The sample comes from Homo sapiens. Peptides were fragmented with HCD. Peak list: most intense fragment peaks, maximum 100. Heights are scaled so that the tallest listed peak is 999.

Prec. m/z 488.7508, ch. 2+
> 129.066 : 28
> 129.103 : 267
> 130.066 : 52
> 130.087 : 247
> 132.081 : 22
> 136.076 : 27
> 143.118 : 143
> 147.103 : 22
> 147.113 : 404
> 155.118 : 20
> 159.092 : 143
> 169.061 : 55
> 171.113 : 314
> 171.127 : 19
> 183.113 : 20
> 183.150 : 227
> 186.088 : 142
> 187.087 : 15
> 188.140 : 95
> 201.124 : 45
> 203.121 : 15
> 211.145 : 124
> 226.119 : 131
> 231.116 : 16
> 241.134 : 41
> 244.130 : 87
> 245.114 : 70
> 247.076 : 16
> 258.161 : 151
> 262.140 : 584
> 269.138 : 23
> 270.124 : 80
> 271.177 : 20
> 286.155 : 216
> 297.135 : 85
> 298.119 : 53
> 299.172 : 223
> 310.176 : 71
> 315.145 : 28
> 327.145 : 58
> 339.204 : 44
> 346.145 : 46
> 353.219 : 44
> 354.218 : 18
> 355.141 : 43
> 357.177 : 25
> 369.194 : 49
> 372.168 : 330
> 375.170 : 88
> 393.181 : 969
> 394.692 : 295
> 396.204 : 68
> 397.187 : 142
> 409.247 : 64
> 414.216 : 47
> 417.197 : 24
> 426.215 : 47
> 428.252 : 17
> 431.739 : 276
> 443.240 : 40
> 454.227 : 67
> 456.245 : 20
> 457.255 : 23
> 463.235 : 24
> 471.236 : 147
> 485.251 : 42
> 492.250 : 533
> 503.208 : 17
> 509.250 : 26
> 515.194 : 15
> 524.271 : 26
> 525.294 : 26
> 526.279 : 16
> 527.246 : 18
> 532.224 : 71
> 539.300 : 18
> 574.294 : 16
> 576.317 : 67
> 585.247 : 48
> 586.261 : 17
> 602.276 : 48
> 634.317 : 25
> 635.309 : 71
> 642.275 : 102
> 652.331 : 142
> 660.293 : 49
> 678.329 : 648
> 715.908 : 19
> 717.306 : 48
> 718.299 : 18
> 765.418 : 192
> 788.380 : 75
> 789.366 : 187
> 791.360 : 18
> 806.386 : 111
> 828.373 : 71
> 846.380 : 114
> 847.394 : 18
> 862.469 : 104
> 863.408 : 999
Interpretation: IGQWVMDK [high, 99%]
Modifications: none | Elemental formula: C44H69N11O12S | Calculated monoisotopic mass: 975.4848 Da | Bonds covered: 7 of 7 | Species: Homo sapiens | Observed mass: 975.487 Da
Matched peaks: y1 147.113 | y2 262.140 | y3 393.181 | y4 492.250 | y5 678.329 | y6 806.386 | y7 863.408 | b2 171.113 | b3 299.172 | b4 485.251 | y1-18 129.103 | y1-17 130.087 | y2-18 244.130 | y2-17 245.114 | y3-18 375.170 | y6-18 788.380 | y6-17 789.366 | y6-18^2+ 394.692 | y7-17 846.380 | a2 143.118 | a3 271.177 | a4 457.255 | GQ internal 186.088 | VM-28 internal 203.121 | VM internal 231.116 | MD internal 247.076 | WV-28 internal 258.161 | WV internal 286.155 | QW internal 315.145 | VMD internal 346.145 | GQW internal 372.168 | QWV internal 414.216 | WVM internal 417.197 | GQWV internal 471.236 | WVMD internal 532.224 | imm(W) 159.092